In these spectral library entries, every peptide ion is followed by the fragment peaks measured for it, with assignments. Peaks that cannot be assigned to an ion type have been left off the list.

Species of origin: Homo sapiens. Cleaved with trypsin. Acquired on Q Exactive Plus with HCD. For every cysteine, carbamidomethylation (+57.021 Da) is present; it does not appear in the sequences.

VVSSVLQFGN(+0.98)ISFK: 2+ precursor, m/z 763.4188
120.0814(12)(imm. F)  129.1021(12)(y1-H2O)  130.0862(5)(y1-NH3)  147.1131(10)(y1)  171.1490(92)(a2)  187.1081(6)(internal VS)  199.1441(65)(b2)  201.1227(20)(internal IS)  213.1597(5)(internal VL)  229.1181(19)(internal N(+0.98)I)
242.1503(8)(internal LQ)  256.1296(27)(internal VSS-H2O)  268.1656(6)(b3-H2O)  274.1402(12)(internal VSS)  286.1772(12)(b3)  294.1826(9)(y2)  355.1976(43)(b4-H2O)  373.2090(14)(b4)  381.2119(20)(y3)  387.2230(8)(internal SSVL)
444.2799(4)(a5)  454.2669(19)(b5-H2O)  472.2787(13)(b5)  494.2971(19)(y4)  609.3279(7)(y5)  666.3447(32)(y6)  813.4141(63)(y7)  923.4659(13)(y8-H2O)  924.4440(27)(y8-NH3)  941.4759(44)(y8)
1054.5609(100)(y9)  1153.6219(21)(y10)  1240.6620(21)(y11)  1327.6937(71)(y12)
Confidence: 99%